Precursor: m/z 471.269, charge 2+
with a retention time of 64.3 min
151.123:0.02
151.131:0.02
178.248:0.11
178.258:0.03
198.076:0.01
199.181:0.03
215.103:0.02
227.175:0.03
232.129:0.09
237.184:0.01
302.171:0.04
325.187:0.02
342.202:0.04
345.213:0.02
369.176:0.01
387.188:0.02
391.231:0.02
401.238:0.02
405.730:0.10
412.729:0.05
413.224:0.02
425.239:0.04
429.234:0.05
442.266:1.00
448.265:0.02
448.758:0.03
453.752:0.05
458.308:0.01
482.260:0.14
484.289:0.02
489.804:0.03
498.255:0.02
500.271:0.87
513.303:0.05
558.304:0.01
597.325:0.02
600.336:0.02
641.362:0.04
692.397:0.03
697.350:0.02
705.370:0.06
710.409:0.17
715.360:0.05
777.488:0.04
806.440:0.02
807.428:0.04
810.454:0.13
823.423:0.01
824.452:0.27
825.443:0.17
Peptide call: LLDSAPLNV
How sure: secure, 99%
Mods: none; Calculated monoisotopic mass: 940.5229 Da; Matched intensity: 74%; Source protein: WD repeat-containing protein 36 (WDR36, Q8NI36); Protein positions: 605-613; Protein's organism: Homo sapiens
Labelled peaks: 199.181 = a2, 215.103 = y2-NH3, 227.175 = b2, 232.129 = y2, 325.187 = internal-PLN, 342.202 = b3, 345.213 = y3, 387.188 = internal-LDSA, 401.238 = a4, 425.239 = y4-NH3, 429.234 = b4, 442.266 = y4, 482.260 = b5-H2O, 500.271 = b5, 513.303 = y5, 597.325 = b6, 600.336 = y6, 692.397 = b7-H2O, 697.350 = y7-H2O, 710.409 = b7, 715.360 = y7, 806.440 = b8-H2O, 807.428 = b8-NH3, 824.452 = b8

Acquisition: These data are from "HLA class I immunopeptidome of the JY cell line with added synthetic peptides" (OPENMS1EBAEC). The biological source of the sample is Homo sapiens. Sample details: strain: JY cell line. Digestion: none; peptides measured without protease treatment. Fragmentation was done with CID.